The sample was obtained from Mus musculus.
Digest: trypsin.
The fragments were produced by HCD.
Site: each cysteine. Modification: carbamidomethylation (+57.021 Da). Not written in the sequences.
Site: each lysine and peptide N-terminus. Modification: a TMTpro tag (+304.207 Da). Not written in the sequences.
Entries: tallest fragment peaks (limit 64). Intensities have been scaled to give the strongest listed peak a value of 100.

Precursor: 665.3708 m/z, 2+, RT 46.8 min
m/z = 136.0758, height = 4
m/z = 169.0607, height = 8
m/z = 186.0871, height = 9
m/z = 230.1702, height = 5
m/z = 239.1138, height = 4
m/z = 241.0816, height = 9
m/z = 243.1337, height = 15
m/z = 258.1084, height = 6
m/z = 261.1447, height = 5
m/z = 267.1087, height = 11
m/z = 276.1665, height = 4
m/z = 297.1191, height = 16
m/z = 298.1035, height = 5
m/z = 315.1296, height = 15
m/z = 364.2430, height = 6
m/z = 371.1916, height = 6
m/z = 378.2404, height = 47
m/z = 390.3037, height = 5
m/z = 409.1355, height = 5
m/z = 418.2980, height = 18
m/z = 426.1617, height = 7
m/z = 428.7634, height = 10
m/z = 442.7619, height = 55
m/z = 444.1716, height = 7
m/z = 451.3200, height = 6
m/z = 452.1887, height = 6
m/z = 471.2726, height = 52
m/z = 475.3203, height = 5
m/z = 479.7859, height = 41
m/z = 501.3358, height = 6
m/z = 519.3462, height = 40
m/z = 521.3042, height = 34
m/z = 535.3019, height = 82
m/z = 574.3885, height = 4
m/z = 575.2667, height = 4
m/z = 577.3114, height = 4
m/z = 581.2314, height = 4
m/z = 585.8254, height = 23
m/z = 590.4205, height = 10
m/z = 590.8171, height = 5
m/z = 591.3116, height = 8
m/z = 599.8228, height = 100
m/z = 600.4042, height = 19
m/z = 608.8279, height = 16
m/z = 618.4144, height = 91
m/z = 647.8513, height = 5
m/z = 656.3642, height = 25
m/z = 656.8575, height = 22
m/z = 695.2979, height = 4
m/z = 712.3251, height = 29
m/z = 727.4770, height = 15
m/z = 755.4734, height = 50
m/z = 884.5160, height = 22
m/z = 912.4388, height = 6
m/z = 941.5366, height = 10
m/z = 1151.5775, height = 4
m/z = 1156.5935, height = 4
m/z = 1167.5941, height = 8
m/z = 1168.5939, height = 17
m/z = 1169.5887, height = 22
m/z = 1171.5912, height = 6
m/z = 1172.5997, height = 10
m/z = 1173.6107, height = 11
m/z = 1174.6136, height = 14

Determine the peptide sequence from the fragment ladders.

Precursor neutral mass is 1328.727 Da (m/z 665.3708, charge state 2+).

y-ion ladder, read starting at the C-terminus, from H2O plus a proton (19.018):
y2 261.1447: +242.1269 = a gap that could be E + L/I
y 575.2667: +314.1220 = a gap that could be Q + W
y 712.3251: +137.0584 = H
y 912.4388: +200.1137 = a gap that could be L/I + S, or T + V
Step from the last y ion to MH+: 417.30 = L/I with the terminal +304.21

b ions read from the N-terminal end; the starting point is a proton (1.007):
b1 418.2980: +417.2907 = L/I with the terminal +304.21
b2 519.3462: +101.0482 = T
b3 618.4144: +99.0682 = V
b4 755.4734: +137.0590 = H
b5 884.5160: +129.0426 = E
b6 941.5366: +57.0206 = G
From the last b ion to the whole peptide (MH+ - H2O): 370.19 = a gap that this step does not resolve

b 941.5366 plus y 261.1447 differs from the neutral mass plus two protons by 128.06 = Q

Reading, N- to C-terminus: LTVHEGQ[242.1269] (unresolved stretches are given as masses). I and L are not distinguished.

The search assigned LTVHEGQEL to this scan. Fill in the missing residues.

EL accounts for the 242.1269 gap (calc. 242.127).
Peptide mass: 1328.726 Da (calculated).

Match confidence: 0.99
Peak assignments: 186.09 = int GQ; 239.11 = int HE-CO; 243.13 = y2-H2O+; 258.11 = int QE; 261.14 = y2+; 267.11 = int HE; 297.12 = int EGQ-H2O; 315.13 = int EGQ; 371.19 = y3-H2O+; 378.24 = b4++; 390.30 = a1+; 418.30 = b1+; 442.76 = b5++; 444.17 = int EGQE; 452.19 = int HEGQ; 471.27 = b6++; 501.34 = b2-H2O+; 519.35 = b2+; 535.30 = b7++; 575.27 = y5+; 590.42 = a3+; 590.82 = b8-H2O++; 591.31 = b8-NH3++; 599.82 = b8++; 600.40 = b3-H2O+; 618.41 = b3+; 656.36 = p-H2O++; 656.86 = p-NH3++; 695.30 = y6-NH3+; 712.33 = y6+; 727.48 = a4+; 755.47 = b4+; 884.52 = b5+; 912.44 = y8+; 941.54 = b6+